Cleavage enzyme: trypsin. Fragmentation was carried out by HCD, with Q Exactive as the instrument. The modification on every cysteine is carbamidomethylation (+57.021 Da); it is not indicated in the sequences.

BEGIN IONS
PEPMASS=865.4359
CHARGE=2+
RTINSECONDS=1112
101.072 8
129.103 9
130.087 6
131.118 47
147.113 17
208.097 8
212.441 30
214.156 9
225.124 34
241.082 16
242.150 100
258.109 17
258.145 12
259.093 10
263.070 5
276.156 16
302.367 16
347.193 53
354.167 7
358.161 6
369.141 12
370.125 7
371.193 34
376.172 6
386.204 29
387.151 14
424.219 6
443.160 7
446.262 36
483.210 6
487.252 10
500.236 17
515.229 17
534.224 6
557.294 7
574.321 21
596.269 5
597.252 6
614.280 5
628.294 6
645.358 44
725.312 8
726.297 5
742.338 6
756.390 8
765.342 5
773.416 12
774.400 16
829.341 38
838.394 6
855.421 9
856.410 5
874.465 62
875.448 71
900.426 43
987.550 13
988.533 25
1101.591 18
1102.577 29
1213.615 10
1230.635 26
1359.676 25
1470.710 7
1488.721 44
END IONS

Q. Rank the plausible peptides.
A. LQEEQNVTQAEIAEK (confidence 99%)

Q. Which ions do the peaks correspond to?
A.
101.072 → imm. Q
129.103 → y1-H2O
130.087 → y1-NH3
147.113 → y1
214.156 → a2
225.124 → b2-NH3
241.082 → int EE-H2O
242.150 → b2
258.109 → int QE
258.145 → y2-H2O
259.093 → int EE
276.156 → y2
347.193 → y3
354.167 → b3-NH3
369.141 → int QEE-H2O
371.193 → b3
387.151 → int QEE
483.210 → b4-NH3
500.236 → b4
628.294 → b5
725.312 → b6-NH3
742.338 → b6
988.533 → y9
1102.577 → y10
1213.615 → y11-NH3
1230.635 → y11
1359.676 → y12
1470.710 → y13-H2O
1488.721 → y13

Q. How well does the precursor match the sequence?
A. The calculated value is m/z 865.4338, and the resulting error is +2.4 ppm.

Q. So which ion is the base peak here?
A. m/z 242.150 corresponds to b2, i.e. the first 2 residues (LQ), charge 1+.

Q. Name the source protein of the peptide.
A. Type IV secretion protein IcmE (C3928_02930, A0A2S6F5T5), residues 75 to 89; the same sequence is also encoded elsewhere (other genes: 1).